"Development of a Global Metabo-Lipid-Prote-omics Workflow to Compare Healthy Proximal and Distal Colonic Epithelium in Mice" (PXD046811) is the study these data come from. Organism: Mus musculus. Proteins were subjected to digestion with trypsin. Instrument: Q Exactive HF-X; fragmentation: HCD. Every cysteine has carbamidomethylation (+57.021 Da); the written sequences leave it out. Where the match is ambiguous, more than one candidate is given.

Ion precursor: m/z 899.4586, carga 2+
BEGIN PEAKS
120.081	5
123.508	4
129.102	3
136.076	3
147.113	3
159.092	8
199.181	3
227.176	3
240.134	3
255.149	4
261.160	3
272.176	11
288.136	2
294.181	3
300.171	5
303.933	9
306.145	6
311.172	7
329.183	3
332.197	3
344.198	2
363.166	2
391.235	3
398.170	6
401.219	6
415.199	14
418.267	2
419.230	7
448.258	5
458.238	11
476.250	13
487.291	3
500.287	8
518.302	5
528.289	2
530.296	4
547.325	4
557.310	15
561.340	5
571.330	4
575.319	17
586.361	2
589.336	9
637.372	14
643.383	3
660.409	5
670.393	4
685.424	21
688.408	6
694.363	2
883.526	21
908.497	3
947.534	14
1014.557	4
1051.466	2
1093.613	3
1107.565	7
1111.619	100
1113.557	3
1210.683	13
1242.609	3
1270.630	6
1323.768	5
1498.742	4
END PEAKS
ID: WLDIYCPNVPFVFK
Estimated confidence: 0.99
Alternatives: none
PTMs: only the fixed ones; Share of listed intensity explained: 25%; Bond coverage: 8 of 13; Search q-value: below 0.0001; Protein: UDP-GlcNAc:betaGal beta-1,3-N-acetylglucosaminyltransferase 7 (B3gnt7, Q8K0J2); Residues the ladder does not order: W1-L2, P7-V9, P10-V12
Fragment annotation:
BEGIN PEAKS
120.081	5 (Imm-F)
123.508	4 (unknown)
129.102	3 (y1-H2O)
136.076	3 (Imm-Y)
147.113	3 (y1)
159.092	8 (Imm-W)
199.181	3 (unknown)
227.176	3 (unknown)
240.134	3 (unknown)
255.149	4 (unknown)
261.160	3 (unknown)
272.176	11 (a2)
288.136	2 (unknown)
294.181	3 (y2)
300.171	5 (b2)
303.933	9 (unknown)
306.145	6 (unknown)
311.172	7 (internal PNV)
329.183	3 (unknown)
332.197	3 (unknown)
344.198	2 (internal VPF)
363.166	2 (unknown)
391.235	3 (unknown)
398.170	6 (unknown)
401.219	6 (unknown)
415.199	14 (b3)
418.267	2 (unknown)
419.230	7 (unknown)
448.258	5 (unknown)
458.238	11 (internal NVPF)
476.250	13 (unknown)
487.291	3 (unknown)
500.287	8 (unknown)
518.302	5 (unknown)
528.289	2 (unknown)
530.296	4 (unknown)
547.325	4 (unknown)
557.310	15 (unknown)
561.340	5 (unknown)
571.330	4 (unknown)
575.319	17 (unknown)
586.361	2 (unknown)
589.336	9 (unknown)
637.372	14 (y5)
643.383	3 (unknown)
660.409	5 (unknown)
670.393	4 (unknown)
685.424	21 (unknown)
688.408	6 (unknown)
694.363	2 (unknown)
883.526	21 (unknown)
908.497	3 (unknown)
947.534	14 (y8)
1014.557	4 (unknown)
1051.466	2 (unknown)
1093.613	3 (unknown)
1107.565	7 (y9)
1111.619	100 (unknown)
1113.557	3 (unknown)
1210.683	13 (unknown)
1242.609	3 (unknown)
1270.630	6 (y10)
1323.768	5 (unknown)
1498.742	4 (y12)
END PEAKS